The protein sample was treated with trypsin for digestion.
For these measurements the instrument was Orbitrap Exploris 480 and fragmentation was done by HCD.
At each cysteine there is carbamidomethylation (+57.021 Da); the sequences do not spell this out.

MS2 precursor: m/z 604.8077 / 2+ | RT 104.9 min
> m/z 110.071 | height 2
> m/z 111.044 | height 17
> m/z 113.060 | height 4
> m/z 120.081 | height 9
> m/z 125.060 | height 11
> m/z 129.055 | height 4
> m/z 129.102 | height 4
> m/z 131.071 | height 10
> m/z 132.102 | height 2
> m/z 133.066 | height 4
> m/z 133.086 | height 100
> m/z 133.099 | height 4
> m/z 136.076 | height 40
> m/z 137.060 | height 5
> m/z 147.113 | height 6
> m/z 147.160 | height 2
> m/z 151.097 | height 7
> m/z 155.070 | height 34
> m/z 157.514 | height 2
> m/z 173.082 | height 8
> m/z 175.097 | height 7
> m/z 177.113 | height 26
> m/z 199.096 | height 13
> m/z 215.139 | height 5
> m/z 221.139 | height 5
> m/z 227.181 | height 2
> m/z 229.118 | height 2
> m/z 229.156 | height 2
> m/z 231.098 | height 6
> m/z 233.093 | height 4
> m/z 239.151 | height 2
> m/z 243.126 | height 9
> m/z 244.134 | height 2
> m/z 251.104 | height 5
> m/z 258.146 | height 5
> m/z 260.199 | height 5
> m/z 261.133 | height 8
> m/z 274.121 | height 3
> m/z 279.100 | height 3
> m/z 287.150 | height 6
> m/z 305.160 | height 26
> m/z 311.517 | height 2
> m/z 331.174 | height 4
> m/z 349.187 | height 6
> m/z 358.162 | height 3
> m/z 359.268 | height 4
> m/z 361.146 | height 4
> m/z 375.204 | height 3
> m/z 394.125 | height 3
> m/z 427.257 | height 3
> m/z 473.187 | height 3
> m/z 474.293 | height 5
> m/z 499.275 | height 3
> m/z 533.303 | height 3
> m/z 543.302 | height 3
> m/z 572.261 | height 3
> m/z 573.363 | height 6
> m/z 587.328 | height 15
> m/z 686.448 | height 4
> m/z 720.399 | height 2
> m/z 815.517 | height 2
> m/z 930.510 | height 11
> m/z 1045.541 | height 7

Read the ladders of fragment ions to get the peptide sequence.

Charge 2+ and m/z 604.8077 put the neutral mass of the precursor at 1207.601 Da.

In the y series, reading runs from the C-terminus and begins at water plus a proton (19.018):
y1 147.113: +128.095 = K
y2 260.199: +113.086 = L/I
y3 359.268: +99.069 = V
y4 474.293: +115.025 = D
y5 573.363: +99.070 = V
y6 686.448: +113.085 = L/I
y8 930.510: +244.062 = possibly D + E (order not shown)
y9 1045.541: +115.031 = D
From the last y ion to the whole peptide (MH+): 163.07 = Y

b ladder as read from the N-terminus, with a proton (1.007) as the base:
b2 279.100: +278.093 = possibly D + Y, or F + M, or M + M(+15.99) (order not shown)
b3 394.125: +115.025 = D

From b 394.125, y 686.448 and the neutral mass: 129.04 = E

Sequence matched: YDDELVDVLK (theoretical mass 1207.597 Da). The masses do not tell L from I, so that choice is not read from the ladders.

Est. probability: 0.99
Explained peaks:
* 147.113 = y1 +K
* 260.199 = y2 +L
* 359.268 = y3 +V
* 474.293 = y4 +D
* 573.363 = y5 +V
* 686.448 = y6 +L
* 930.510 = y8 +DE
* 1045.541 = y9 +D
* 279.100 = b2 +YD
* 394.125 = b3 +D
* 129.102 = y1-H2O
* 251.104 = a2
* 136.076 = immonium Y